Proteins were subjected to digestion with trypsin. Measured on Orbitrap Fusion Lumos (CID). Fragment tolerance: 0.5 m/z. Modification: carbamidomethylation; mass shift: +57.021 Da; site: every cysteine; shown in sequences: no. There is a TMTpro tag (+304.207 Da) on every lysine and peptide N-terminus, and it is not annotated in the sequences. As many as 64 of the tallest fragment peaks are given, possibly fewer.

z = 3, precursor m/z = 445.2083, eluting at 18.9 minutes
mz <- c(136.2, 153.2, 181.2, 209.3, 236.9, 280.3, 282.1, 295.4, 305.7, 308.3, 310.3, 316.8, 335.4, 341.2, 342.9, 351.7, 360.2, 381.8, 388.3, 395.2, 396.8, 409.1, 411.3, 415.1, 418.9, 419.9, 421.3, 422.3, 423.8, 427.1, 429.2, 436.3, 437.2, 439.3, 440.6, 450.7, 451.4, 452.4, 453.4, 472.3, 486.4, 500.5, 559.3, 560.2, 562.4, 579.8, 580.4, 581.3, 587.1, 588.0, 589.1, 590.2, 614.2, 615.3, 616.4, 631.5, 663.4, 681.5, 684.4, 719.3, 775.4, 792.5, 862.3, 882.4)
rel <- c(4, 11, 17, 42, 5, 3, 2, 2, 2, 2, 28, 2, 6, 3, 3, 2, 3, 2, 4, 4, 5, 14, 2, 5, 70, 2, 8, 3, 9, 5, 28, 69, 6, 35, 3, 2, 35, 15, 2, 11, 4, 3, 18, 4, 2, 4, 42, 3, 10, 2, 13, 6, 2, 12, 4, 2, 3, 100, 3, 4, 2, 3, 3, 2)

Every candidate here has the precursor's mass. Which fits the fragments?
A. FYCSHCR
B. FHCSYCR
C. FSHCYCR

A.

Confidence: 99%
Ions assigned: 136.2 is immonium Y | 280.3 is y4++ | 335.4 is y2 | 360.2 is y5++ | 439.3 is p-H2O+++ | 472.3 is y3 | 500.5 is b5++ | 559.3 is y4 | 560.2 is y4 13C | 580.4 is b6++ | 615.3 is b2 | 616.4 is b2 13C | 719.3 is y5 | 882.4 is y6